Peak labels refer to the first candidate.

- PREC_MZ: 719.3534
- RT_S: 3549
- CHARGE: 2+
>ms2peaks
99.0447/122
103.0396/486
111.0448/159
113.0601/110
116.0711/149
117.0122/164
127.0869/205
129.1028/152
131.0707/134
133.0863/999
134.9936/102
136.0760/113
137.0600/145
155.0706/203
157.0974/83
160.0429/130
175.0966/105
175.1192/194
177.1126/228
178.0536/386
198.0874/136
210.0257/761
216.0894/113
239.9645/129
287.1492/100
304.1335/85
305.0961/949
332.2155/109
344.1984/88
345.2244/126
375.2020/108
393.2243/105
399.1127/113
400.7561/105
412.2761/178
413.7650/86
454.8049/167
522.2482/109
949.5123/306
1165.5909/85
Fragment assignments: 175.12 is y1 | 949.51 is y9 | 1165.59 is y11
Best match: [Carbamyl]-ASADTPSAAFSTLR
Confidence: speculative, 35%
Other possibilities: nothing close
Observed mass: 1436.692 Da

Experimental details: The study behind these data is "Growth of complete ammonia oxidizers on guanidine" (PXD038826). Organism: Candidatus Nitrospira inopinata. Digestion was done with trypsin. MS/MS on Q Exactive HF, fragmentation by HCD.